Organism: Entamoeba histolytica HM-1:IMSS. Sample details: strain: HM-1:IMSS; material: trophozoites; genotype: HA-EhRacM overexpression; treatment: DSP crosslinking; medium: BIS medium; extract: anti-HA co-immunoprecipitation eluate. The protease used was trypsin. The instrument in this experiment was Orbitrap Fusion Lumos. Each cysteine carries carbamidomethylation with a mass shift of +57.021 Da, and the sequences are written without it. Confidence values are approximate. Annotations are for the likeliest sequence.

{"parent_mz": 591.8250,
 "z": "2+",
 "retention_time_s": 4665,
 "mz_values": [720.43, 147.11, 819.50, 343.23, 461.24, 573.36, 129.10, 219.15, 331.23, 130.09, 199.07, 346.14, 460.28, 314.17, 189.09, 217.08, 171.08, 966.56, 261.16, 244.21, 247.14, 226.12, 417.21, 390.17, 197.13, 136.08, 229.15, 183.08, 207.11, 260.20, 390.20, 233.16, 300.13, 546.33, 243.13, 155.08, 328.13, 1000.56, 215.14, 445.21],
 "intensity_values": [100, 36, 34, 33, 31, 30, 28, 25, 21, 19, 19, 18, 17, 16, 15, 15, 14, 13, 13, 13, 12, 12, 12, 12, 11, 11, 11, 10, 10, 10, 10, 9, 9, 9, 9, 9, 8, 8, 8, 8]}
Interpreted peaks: 129.10 = y_1-H2O, 130.09 = y_1-NH3, 147.11 = y_1, 189.09 = a_2, 199.07 = b_2-H2O, 215.14 = int. LE-CO, 217.08 = b_2, 219.15 = int. FV-CO, 233.16 = int. FL-CO, 243.13 = int. LE, 247.14 = int. FV, 260.20 = y_2, 261.16 = int. FL, 314.17 = int. LEA, 331.23 = y_3, 346.14 = b_3-H2O, 390.20 = int. FLE, 445.21 = b_4-H2O, 460.28 = y_4, 461.24 = int. FLEA, 573.36 = y_5, 720.43 = y_6, 819.50 = y_7, 966.56 = y_8
Matches:
- ESFVFLEAIK | 0.99
Mods: none
Elemental formula: C57H87N11O16
Precursor mass error: +1.9 ppm
Explained intensity: 73%
Bonds covered: 8 of 9
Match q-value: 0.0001
Protein match: Longin-type vesicle-associated membrane protein, putative (EHI_170040, A0A8U0WPP3)
Protein positions: 78-87
Observed mass: 1181.635 Da
Residues the ladder does not order: E1-S2